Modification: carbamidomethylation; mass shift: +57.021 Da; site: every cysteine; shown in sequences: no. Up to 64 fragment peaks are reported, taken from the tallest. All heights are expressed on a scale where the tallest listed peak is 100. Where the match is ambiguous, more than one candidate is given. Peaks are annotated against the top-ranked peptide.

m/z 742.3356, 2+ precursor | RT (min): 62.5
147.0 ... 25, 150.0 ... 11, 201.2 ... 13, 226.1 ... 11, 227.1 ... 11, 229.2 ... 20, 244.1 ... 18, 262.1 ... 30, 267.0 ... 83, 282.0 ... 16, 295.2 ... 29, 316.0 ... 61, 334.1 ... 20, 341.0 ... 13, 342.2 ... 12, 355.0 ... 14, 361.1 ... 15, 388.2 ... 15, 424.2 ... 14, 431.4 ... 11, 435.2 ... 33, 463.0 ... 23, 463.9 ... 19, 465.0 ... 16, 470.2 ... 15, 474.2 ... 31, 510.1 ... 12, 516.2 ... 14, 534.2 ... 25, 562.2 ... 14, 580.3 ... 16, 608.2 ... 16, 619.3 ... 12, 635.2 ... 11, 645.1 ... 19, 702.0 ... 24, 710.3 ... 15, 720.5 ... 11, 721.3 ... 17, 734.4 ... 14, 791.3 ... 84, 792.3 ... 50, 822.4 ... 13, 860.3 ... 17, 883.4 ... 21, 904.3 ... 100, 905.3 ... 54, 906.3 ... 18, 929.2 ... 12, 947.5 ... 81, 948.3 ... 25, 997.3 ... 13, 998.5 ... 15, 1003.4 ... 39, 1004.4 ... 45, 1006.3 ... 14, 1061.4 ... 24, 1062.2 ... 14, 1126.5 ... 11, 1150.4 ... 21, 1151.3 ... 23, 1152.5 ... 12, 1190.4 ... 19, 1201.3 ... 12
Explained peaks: y1 at 147.0 | y2-H2O at 244.1 | y2 at 262.1 | b3-H2O at 316.0 | b3 at 334.1 | y3 at 361.1 | b5-H2O at 562.2 | b5 at 580.3 | y5 at 619.3 | y7 at 791.3 | y7+i at 792.3 | y8 at 904.3 | y8+i at 905.3 | y9 at 1003.4 | y10 at 1150.4
Best hit: EGM(ox)FVLGDEEVDK (99%)
PTMs: oxidation on M3; Calculated monoisotopic mass: 1482.6548 Da; Cleavages seen: 8 of 12; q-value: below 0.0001; Protein match: Threonine--tRNA ligase (thrS, D6GSX3); Species: Filifactor alocis; Measured neutral mass: 1482.657 Da

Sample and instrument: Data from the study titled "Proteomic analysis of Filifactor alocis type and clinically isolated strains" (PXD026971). The sample comes from Filifactor alocis. The study compares the whole proteomes of a Filifactor alocis reference strain and nine clinical oral isolates by label-free quantification, in triplicate cultures per strain. Strains carrying the RTX toxin gene ftxA are compared with strains lacking it. Proteins were cut into peptides with trypsin. MS/MS on Orbitrap Fusion, fragmentation by HCD. MS2 resolution: low (0.5 m/z tolerance).